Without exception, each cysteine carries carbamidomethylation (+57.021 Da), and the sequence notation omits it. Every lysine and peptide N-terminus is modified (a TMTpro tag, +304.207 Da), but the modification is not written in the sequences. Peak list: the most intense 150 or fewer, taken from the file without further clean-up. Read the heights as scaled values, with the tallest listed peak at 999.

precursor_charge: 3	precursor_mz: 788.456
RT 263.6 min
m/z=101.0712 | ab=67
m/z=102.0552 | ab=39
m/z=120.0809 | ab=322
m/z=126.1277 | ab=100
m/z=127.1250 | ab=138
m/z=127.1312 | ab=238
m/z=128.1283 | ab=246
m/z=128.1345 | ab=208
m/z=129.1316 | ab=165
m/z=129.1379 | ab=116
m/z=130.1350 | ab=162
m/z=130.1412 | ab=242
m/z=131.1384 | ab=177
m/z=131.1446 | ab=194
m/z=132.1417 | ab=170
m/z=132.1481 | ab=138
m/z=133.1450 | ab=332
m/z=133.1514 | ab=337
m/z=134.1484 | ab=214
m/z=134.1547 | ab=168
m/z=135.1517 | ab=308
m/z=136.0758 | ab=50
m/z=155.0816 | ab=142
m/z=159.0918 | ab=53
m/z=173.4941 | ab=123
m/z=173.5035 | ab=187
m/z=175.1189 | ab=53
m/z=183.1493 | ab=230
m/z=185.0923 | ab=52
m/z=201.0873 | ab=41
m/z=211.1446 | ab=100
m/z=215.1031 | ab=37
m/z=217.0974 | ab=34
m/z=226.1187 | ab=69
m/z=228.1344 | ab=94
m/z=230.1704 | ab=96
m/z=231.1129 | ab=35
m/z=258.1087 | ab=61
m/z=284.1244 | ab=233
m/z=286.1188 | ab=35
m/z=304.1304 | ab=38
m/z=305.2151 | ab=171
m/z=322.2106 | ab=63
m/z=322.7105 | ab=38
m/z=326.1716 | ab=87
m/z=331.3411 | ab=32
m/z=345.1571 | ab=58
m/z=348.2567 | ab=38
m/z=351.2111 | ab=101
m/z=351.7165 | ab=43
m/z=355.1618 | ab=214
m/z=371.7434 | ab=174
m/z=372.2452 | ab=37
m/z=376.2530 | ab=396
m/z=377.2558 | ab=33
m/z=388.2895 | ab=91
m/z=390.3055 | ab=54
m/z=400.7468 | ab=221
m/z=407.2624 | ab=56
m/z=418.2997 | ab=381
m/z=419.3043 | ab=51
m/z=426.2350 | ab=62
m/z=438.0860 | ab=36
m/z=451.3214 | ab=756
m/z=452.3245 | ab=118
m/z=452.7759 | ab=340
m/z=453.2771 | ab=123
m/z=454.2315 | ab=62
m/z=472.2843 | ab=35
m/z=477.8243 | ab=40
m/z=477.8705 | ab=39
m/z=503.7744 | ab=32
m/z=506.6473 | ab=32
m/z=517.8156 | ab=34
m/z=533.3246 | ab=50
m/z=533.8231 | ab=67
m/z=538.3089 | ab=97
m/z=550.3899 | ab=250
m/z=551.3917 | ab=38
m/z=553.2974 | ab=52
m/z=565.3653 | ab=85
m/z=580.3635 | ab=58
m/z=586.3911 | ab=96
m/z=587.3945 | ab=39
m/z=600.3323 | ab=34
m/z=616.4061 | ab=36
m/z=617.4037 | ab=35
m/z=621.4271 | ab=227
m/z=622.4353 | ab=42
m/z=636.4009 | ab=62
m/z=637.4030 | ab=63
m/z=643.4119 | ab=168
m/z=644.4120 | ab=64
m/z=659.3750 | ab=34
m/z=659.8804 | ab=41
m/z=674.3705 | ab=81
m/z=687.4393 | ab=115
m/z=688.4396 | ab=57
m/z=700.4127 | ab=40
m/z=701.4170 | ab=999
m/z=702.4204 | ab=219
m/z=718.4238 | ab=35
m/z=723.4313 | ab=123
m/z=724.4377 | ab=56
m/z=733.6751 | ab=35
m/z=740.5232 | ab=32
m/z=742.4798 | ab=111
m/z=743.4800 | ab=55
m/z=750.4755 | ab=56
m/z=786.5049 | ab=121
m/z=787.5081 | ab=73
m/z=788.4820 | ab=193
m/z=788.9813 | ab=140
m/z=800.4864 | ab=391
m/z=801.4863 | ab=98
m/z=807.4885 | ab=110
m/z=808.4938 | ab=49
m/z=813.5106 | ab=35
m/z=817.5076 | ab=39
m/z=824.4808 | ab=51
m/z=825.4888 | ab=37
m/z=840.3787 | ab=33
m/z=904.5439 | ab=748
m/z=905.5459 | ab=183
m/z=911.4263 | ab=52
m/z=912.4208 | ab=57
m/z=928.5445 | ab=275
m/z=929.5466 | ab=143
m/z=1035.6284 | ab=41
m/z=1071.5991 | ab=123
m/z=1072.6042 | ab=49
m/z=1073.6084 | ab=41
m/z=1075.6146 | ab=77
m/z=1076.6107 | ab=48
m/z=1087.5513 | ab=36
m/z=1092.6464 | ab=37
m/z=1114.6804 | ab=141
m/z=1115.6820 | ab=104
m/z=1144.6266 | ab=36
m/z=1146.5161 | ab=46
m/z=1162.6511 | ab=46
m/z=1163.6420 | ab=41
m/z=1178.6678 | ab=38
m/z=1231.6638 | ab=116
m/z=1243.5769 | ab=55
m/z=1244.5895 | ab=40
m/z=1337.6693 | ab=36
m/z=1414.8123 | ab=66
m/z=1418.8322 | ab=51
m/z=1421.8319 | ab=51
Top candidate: APLN(deam)VQFSSPLPGEAVK
Confidence: 99%
Mods: deamidation on N4
Matched intensity: 68%
Bonds covered: 14 of 16
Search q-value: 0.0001
Measured neutral mass: 2362.346 Da
Residues the ladder does not order: P2-L3, P10-L11
Fragment ions:
101.0712  Q immonium
102.0552  E immonium
120.0809  F immonium
126.1277  tag reporter
127.1250  tag reporter
127.1312  tag reporter
128.1283  tag reporter
128.1345  tag reporter
129.1316  tag reporter
129.1379  tag reporter
130.1350  tag reporter
130.1412  tag reporter
131.1384  tag reporter
131.1446  tag reporter
132.1417  tag reporter
132.1481  tag reporter
133.1450  tag reporter
133.1514  tag reporter
134.1484  tag reporter
134.1547  tag reporter
135.1517  tag reporter
155.0816  internal PG
183.1493  internal PL-28
185.0923  internal SP
201.0873  internal EA
211.1446  internal PL
215.1031  internal N(deam)V
228.1344  internal VQ
258.1087  internal GEA
284.1244  internal PGE
305.2151  whole tag
326.1716  internal PLN(deam)
348.2567  a1
355.1618  internal PGEA
376.2530  b1
377.2558  b1+i
451.3214  y1
452.3245  y1+i
452.7759  y6^2
453.2771  y6^2+i
454.2315  internal PGEAV
550.3899  y2
551.3917  y2+i
553.2974  internal PLN(deam)VQ
586.3911  b3
587.3945  b3+i
621.4271  y3
622.4353  y3+i
701.4170  b4
702.4204  b4+i
750.4755  y4
800.4864  b5
801.4863  b5+i
807.4885  y5
808.4938  y5+i
904.5439  y6
905.5459  y6+i
928.5445  b6
929.5466  b6+i
1075.6146  b7
1076.6107  b7+i
1114.6804  y8
1115.6820  y8+i
1144.6266  b8-18
1162.6511  b8
1231.6638  b9-18

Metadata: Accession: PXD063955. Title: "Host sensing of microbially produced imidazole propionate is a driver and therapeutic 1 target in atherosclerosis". The sample material stems from Mus musculus. Digestion was done with trypsin. MS2 spectra: HCD, acquired on Orbitrap Fusion.